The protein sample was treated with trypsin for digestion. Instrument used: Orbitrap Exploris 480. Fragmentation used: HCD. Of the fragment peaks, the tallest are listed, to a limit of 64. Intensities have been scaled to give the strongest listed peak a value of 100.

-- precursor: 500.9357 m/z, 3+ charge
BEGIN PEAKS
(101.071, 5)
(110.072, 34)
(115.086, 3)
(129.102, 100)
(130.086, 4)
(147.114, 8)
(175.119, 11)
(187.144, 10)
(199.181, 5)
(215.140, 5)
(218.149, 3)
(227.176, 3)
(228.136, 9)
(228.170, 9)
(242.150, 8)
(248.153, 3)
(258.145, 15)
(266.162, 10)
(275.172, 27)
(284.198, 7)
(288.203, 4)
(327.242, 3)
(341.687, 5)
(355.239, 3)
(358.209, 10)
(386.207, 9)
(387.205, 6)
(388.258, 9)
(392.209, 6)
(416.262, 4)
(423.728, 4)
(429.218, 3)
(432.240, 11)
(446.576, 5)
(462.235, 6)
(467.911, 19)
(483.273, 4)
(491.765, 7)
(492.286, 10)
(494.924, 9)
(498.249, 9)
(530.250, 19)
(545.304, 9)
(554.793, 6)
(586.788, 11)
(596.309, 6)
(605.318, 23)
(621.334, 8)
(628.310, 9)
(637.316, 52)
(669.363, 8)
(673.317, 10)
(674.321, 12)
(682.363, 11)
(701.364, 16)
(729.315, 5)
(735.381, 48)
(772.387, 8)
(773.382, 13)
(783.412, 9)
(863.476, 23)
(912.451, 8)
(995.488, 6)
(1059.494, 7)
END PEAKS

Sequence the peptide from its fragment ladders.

The precursor ion at m/z 500.9357 carries charge 3+, so its neutral mass is 1499.785 Da.

y ions, from the C-terminus, starting at water plus a proton (19.018):
y1 175.119: +156.101 = R
y2 288.203: +113.084 = L/I
y3 416.262: +128.059 = Q
y4 545.304: +129.042 = E
y5 682.363: +137.059 = H
y6 783.412: +101.049 = T
y7 912.451: +129.039 = E
y8 1059.494: +147.043 = M(+15.99)
Gap between the last y ion and the whole peptide (MH+): 441.30 = residues left unassigned

From these steps alone: (441.30 Da)M[Oxidation]ETHEQLR. L stands for leucine or isoleucine, which have the same mass.

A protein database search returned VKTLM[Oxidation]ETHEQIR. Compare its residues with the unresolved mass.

VKTL accounts for the 441.30 gap (calc. 441.295).
Its calculated mass is 1499.777 Da, and the precursor gives 1499.785.

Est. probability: 0.99
Fragment assignments: imm(Q) = 101.071, imm(H) = 110.072, y1 = 175.119, b2 = 228.170, y2 = 288.203, y5++ = 341.687, y6++ = 392.209, y3 = 416.262, y11+++ = 467.911, parent-H2O+++ = 494.924, y8-CH4SO++ = 498.249, y8++ = 530.250, y4 = 545.304, y9-CH4SO++ = 554.793, y9++ = 586.788, y10-CH4SO++ = 605.318, y10-H2O++ = 628.310, y10++ = 637.316, y11-CH4SO++ = 669.363, y5 = 682.363, y11++ = 701.364, y6 = 783.412, y7 = 912.451, y8-CH4SO = 995.488, y8 = 1059.494